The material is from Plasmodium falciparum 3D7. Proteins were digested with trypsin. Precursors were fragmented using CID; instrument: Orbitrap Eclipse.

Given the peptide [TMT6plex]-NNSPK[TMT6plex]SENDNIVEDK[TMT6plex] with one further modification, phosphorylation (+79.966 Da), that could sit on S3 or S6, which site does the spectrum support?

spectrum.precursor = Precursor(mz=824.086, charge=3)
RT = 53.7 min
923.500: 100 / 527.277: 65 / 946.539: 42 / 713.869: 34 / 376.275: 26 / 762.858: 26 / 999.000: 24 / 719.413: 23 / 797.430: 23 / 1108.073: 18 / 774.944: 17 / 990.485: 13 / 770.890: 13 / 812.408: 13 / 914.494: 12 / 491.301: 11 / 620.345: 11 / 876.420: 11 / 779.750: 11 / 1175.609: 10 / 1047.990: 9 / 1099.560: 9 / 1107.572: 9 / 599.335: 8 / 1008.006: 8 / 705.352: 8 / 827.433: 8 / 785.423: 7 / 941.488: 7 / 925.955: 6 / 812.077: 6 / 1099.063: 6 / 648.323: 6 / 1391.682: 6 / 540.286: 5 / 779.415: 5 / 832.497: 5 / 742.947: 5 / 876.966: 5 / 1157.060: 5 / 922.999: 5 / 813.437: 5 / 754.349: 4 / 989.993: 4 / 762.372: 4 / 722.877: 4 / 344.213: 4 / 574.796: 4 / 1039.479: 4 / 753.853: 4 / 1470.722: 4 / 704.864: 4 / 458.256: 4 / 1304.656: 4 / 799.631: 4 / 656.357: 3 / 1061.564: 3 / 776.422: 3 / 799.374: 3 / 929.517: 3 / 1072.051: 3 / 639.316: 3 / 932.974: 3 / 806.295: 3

The modification is assigned to S3: [TMT6plex]-NNS[Phospho]PK[TMT6plex]SENDNIVEDK[TMT6plex]. On the basis of b5²⁺ at 540.286 and y12²⁺ at 923.500, the site that fits is S3, not S6.

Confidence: very strong
Matched peaks:
923.500	y12²⁺
527.277	b3-H3PO4
946.539	y6
713.869	b9-H3PO4²⁺
376.275	y1
762.858	b9²⁺
999.000	b14-H3PO4²⁺
719.413	y4
990.485	b13²⁺
770.890	b10-H3PO4²⁺
914.494	y12-H2O²⁺
491.301	y2
620.345	y3
876.420	b11²⁺
1175.609	y8
1047.990	b14²⁺
599.335	b7-H3PO4²⁺
827.433	b11-H3PO4²⁺
941.488	b13-H3PO4²⁺
925.955	b12²⁺
648.323	b7²⁺
1391.682	y10
540.286	b5²⁺
832.497	y5
876.966	b12-H3PO4²⁺
754.349	b9-NH3²⁺
344.213	b1
574.796	b6-H2O²⁺
1039.479	b14-NH3²⁺
753.853	b9-H2O²⁺
458.256	b2
1304.656	y9
656.357	b8-H3PO4²⁺
1061.564	y7
929.517	y6-NH3
639.316	b7-H2O²⁺